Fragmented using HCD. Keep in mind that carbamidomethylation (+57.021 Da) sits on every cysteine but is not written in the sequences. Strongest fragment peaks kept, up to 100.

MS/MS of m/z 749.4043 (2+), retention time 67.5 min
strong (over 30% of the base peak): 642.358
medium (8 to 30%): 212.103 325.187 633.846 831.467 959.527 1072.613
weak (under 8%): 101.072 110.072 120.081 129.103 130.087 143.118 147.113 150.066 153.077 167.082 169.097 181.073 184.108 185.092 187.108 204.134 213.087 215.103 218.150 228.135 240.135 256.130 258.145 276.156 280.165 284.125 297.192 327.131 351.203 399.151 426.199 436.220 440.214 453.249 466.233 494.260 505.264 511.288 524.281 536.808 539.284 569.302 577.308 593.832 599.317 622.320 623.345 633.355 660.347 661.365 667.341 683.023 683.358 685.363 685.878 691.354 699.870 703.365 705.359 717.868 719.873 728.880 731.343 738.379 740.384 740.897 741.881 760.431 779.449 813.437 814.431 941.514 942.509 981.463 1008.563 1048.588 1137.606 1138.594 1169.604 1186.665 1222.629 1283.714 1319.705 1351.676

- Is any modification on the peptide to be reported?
  None to report.

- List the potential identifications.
  - VDPNIQAVRTQEK (99%)

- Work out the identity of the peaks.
  Imm-Q at 101.072; y1-H2O at 129.103; y1-NH3 at 130.087; y1 at 147.113; int. PN-CO at 184.108; int. DP-CO at 185.092; a2 at 187.108; int. PN at 212.103; int. DP at 213.087; b2 at 215.103; int. NI at 228.135; y2-H2O at 258.145; y2 at 276.156; int. PNI at 325.187; int. DPN at 327.131; b4 at 426.199; int. DPNI at 440.214; int. PNIQ at 453.249; y4 at 505.264; a5 at 511.288; int. PNIQA at 524.281; y9 2+ at 536.808; b5 at 539.284; y10 2+ at 593.832; y11-H2O 2+ at 633.355; y11-NH3 2+ at 633.846; y11 2+ at 642.358; y5 at 661.365; b6 at 667.341; y12-NH3 2+ at 691.354; y12 2+ at 699.870; b7 at 738.379; p-NH3 2+ at 740.897; y6 at 760.431; y7 at 831.467; y8-H2O at 941.514; y8-NH3 at 942.509; y8 at 959.527; y9 at 1072.613; y10 at 1186.665; y11 at 1283.714

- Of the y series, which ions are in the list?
  y1, y2, y4, y5, y6, y7, y8, y9, y10, y11 and y12.